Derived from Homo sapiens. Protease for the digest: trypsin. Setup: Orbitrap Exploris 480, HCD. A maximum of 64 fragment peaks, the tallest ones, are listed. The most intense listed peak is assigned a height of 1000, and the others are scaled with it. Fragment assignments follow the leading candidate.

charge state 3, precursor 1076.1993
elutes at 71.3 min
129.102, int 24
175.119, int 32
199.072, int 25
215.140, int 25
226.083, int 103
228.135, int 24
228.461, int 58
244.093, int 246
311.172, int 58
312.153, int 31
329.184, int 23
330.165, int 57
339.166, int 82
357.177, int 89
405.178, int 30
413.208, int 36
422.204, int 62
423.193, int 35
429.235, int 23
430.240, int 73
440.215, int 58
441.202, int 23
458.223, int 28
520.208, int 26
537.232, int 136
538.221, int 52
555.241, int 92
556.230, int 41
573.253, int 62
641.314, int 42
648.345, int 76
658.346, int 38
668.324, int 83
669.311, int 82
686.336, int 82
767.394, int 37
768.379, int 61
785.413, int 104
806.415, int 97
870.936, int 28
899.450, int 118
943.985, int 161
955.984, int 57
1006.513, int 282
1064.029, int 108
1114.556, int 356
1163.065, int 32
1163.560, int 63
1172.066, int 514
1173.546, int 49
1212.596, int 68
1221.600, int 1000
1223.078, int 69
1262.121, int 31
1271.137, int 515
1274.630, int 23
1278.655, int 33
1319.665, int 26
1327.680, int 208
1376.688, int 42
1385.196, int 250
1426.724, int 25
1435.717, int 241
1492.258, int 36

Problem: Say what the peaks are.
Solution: 175.119 y_1 +R, 430.240 y_4 +PTG, 329.184 y_6++ +QV, 648.345 y_12++, 806.415 y_15++ +STQ, 870.936 y_16++ +E, 899.450 y_17++ +G, 955.984 y_18++ +L, 1006.513 y_19++ +T, 1064.029 y_20++ +D, 1114.556 y_21++ +T, 1172.066 y_22++ +D, 1271.137 y_24++ +VV, 1327.680 y_25++ +L, 1385.196 y_26++ +D, 1435.717 y_27++ +T, 1492.258 y_28++ +L, 244.093 b_2 +EN, 357.177 b_3 +L, 458.223 b_4 +T, 573.253 b_5 +D, 686.336 b_6 +L, 785.413 b_7 +V, 1221.600 b_22++, 1278.655 y_12-NH3, 1163.065 y_22-H2O++, 1163.560 y_22-NH3++, 1262.121 y_24-H2O++, 1376.688 y_26-NH3++, 1426.724 y_27-H2O++, 226.083 b_2-H2O, 339.166 b_3-H2O, 440.215 b_4-H2O, 441.202 b_4-NH3, 555.241 b_5-H2O, 556.230 b_5-NH3, 668.324 b_6-H2O, 669.311 b_6-NH3, 767.394 b_7-H2O, 768.379 b_7-NH3, 1212.596 b_22-H2O++, 658.346 a_6, 215.140 int(LT), 228.135 int(NL), 330.165 int(LTD), 429.235 int(TDLV)

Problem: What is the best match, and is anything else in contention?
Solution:
1. ENLTDLVVDTDTLGESTQPQREGAQVPTGR (prob. 99%)

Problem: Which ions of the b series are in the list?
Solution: b2, b3, b4, b5, b6, b7 and b22.

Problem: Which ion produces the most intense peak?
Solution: m/z: 1221.600 | Ion: b_22++ | Description: the first 22 residues (ENLTDLVVDTDTLGESTQPQRE), charge 2+

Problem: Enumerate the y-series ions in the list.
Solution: y1, y4, y6, y12, y15, y16, y17, y18, y19, y20, y21, y22, y24, y25, y26, y27 and y28.